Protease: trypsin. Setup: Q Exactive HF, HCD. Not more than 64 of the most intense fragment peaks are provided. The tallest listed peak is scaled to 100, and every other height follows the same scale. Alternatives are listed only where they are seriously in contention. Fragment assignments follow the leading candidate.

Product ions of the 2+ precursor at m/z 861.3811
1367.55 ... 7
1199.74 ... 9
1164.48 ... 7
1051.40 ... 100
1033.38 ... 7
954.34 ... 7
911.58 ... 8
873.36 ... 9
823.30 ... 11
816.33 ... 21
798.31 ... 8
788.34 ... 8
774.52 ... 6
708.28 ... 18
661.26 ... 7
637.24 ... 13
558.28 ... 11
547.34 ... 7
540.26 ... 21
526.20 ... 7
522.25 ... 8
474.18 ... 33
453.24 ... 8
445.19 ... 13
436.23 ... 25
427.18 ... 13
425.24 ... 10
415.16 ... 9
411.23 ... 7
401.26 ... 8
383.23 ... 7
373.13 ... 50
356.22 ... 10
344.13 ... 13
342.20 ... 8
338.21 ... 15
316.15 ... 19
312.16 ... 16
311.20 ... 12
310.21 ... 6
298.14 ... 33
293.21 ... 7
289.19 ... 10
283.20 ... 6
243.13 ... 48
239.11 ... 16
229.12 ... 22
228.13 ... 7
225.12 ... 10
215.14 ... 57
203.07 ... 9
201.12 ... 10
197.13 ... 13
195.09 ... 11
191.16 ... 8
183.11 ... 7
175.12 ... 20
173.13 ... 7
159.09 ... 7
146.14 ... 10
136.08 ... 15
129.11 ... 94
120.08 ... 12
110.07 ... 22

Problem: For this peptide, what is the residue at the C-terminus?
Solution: Residue: cysteine (C).

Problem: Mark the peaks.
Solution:
373.13 y3 +HGC(cam)
474.18 y4 +T
637.24 y5 +Y
708.28 y6 +A
823.30 y7 +D
954.34 y8 +M
1051.40 y9 +P
526.20 y9++
1164.48 y10 +L
243.13 b2 +EL
356.22 b3 +L
558.28 b5 +DS
1033.38 y9-H2O
225.12 b2-H2O
338.21 b3-H2O
453.24 b4-H2O
540.26 b5-H2O
215.14 a2
173.13 SL-CO internal
183.11 SL-H2O internal
195.09 HG internal
201.12 SL internal
203.07 DS internal
229.12 LD internal
239.11 TH internal
298.14 LDS-H2O internal
316.15 LDS internal
342.20 LLD internal
344.13 PMD internal
415.16 PMDA internal
110.07 imm H
136.08 imm Y

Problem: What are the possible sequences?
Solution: ELLDSLPMDAYTHGC(cam), probability 99%

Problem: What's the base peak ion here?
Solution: mz=1051.40; ion=y9; description=the last 9 residues (PMDAYTHGC), charge 1+

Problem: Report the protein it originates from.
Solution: Ganglioside-induced differentiation-associated protein 1 (GDAP1, Q8TB36), residues 126 to 140.

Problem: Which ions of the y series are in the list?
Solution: y3, y4, y5, y6, y7, y8, y9 and y10.